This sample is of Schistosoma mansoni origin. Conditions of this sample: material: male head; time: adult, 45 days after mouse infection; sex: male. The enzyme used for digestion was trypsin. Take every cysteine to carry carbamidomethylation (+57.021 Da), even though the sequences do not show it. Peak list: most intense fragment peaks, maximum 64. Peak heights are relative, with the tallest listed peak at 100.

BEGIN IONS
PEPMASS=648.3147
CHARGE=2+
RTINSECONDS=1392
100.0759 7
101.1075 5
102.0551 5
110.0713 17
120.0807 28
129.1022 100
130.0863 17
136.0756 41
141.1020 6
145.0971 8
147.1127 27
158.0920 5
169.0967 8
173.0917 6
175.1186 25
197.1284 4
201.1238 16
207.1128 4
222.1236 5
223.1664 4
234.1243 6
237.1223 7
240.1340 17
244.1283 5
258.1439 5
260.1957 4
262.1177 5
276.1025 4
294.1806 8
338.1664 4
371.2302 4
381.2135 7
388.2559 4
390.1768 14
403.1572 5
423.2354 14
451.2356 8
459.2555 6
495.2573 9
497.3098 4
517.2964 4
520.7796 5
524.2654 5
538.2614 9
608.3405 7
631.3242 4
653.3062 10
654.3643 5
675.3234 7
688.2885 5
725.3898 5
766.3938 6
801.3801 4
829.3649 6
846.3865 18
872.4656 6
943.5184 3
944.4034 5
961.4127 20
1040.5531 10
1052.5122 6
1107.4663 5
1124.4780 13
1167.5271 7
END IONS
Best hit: KDSNNELNSFK (99%)
PTMs: none; Calculated monoisotopic mass: 1294.6153 Da; Precursor mass error: -0.4 ppm; Intensity explained: 37%; Bonds covered: 7 of 10; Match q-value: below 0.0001; Neutral mass: 1294.615 Da; Order not shown by the fragments: S3-E6
Annotated peaks: y1-H2O at 129.1022, Imm-F at 120.0807, y1 at 147.1127, y1-NH3 at 130.0863, y4 at 495.2573, y2 at 294.1806, y3 at 381.2135, y5 at 608.3405, y10 at 1167.5271, y9 at 1052.5122, Imm-E at 102.0551, a1 at 101.1075, b2 at 244.1283, b6 at 688.2885, b7 at 801.3801